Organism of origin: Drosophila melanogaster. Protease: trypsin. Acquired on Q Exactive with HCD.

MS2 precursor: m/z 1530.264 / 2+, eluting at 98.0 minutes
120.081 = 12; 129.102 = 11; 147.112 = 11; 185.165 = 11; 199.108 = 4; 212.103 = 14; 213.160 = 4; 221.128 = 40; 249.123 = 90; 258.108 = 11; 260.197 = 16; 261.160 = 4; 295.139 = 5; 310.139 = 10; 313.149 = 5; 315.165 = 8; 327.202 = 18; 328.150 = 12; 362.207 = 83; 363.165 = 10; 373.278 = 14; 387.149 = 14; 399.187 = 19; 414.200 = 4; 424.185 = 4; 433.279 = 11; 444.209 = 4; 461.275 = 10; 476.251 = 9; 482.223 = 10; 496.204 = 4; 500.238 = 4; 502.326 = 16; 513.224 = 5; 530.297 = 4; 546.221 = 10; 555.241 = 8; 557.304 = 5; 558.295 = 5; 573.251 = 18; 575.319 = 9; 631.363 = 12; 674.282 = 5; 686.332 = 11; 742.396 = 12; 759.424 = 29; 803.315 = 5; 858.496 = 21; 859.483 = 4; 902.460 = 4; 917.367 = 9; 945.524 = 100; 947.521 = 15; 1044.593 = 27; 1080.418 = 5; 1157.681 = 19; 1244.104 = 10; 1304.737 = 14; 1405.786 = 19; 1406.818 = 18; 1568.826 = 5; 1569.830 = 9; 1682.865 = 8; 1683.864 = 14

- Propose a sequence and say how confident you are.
  TFLVNPTEAM[Oxidation]QENYTFLVSVQEEILK
Confidence: 99%

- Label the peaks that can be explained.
  y_1 147.112
y_2 260.197
y_3 373.278
y_4 502.326
y_5 631.363
y_6 759.424
y_7 858.496
y_8 945.524
y_9 1044.593
y_10 1157.681
y_11 1304.737
y_12 1405.786
b_2 249.123
b_3 362.207
b_4 461.275
b_5 575.319
b_8 902.460
y_1-H2O 129.102
y_6-NH3 742.396
b_5-H2O 557.304
b_5-NH3 558.295
a_2 221.128
a_4 433.279
int LV-CO 185.165
int PT 199.108
int NP 212.103
int LV 213.160
int QE 258.108
int FL 261.160
int NPT-H2O 295.139
int PTE-H2O 310.139
int NPT 313.149
int SVQ 315.165
int LVN 327.202
int PTE 328.150
int QEE 387.149
int PTEA 399.187
int SVQE 444.209
int QEEI 500.238
int PTEAM[Oxidation] 546.221
int PTEAM[Oxidation]Q 674.282
imm. F 120.081